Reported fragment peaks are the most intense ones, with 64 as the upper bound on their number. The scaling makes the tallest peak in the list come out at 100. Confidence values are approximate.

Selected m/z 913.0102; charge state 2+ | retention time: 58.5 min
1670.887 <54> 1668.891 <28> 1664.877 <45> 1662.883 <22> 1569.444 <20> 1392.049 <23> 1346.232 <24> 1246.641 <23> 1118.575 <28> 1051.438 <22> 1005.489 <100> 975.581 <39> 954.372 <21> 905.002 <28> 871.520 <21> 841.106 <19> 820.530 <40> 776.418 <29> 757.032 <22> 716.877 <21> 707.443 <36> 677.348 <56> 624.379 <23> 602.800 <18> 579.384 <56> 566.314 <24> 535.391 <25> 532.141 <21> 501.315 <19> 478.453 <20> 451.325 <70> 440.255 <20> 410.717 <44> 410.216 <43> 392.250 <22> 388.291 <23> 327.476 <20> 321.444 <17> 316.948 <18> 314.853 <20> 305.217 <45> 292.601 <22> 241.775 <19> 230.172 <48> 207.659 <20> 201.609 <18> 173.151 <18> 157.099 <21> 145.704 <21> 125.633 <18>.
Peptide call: [TMTpro]-GGEEVNDLQQK[TMTpro]
Estimated confidence: confident, 99%
Modifications: a TMTpro tag on the N-terminus and a TMTpro tag on K11; Chemical formula: C65[13C]14H131N17[15N]4O27; Calculated mass: 1823.9874 Da; Intensity explained: 33%; Cleavages seen: 6 of 10; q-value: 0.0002; Protein match: Protein Wiz (Wiz, O88286); Residues: 1583-1593; Neutral mass: 1824.006 Da
Fragment matches: 451.33 y1+, 579.38 y2+, 707.44 y3+, 820.53 y4+, 677.35 b4+, 776.42 b5+, 1005.49 b7+, 1118.58 b8+, 1246.64 b9+, 305.22 cleaved tag

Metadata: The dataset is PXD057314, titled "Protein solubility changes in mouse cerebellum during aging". The biological source of the sample is Mus musculus. Sample conditions: run type: fraction series; material: cerebellum; fraction: 42. For digestion, trypsin was used. Instrument used: Orbitrap Exploris 480. Fragmentation used: HCD.